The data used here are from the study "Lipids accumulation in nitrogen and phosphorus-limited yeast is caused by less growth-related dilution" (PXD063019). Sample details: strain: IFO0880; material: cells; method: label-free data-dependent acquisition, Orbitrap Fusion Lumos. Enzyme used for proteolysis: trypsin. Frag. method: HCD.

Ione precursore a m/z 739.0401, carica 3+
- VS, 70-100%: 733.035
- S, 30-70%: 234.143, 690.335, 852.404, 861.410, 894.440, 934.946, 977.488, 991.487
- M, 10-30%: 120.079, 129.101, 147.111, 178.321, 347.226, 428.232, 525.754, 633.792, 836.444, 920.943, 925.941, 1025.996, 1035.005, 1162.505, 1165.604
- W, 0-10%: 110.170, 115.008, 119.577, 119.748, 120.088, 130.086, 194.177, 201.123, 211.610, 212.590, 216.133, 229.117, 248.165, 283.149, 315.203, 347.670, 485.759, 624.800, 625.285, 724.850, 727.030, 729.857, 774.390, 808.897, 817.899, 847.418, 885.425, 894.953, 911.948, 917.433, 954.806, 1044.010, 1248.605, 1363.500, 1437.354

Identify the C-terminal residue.
That is lysine (K).

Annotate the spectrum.
m/z 147.111: y1 +K
m/z 234.143: y2 +S
m/z 347.226: y3 +L
m/z 836.444: y8
m/z 1165.604: y11 +SEL
m/z 894.440: y16^2
m/z 428.232: b3 +RRD
m/z 283.149: b4^2 +H
m/z 347.670: b5^2 +E
m/z 525.754: b8^2 +LNE
m/z 633.792: b10^2 +SE
m/z 690.335: b11^2 +L
m/z 774.390: b13^2 +PA
m/z 817.899: b14^2 +S
m/z 861.410: b15^2 +S
m/z 934.946: b16^2 +F
m/z 991.487: b17^2 +L
m/z 1035.005: b18^2 +S
m/z 129.101: y1-18
m/z 130.086: y1-17
m/z 216.133: y2-18
m/z 885.425: y16-18^2
m/z 625.285: b10-17^2
m/z 729.857: b12-18^2
m/z 808.897: b14-18^2
m/z 852.404: b15-18^2
m/z 925.941: b16-18^2
m/z 1025.996: b18-18^2
m/z 733.035: precursor-18^3
m/z 201.123: int. LS
m/z 120.079: imm(F)

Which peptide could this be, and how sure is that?
#1 RRDHELNESELPASSFLSK	99%

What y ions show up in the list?
y1, y2, y3, y8, y11 and y16.

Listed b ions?
b3, b4, b5, b8, b10, b11, b13, b14, b15, b16, b17 and b18.

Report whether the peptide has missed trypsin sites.
Yes; the enzyme missed 2, after R1 and R2.

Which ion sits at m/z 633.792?
The identity of the m/z 633.792 peak is b10^2: the first 10 residues (RRDHELNESE), charge 2+.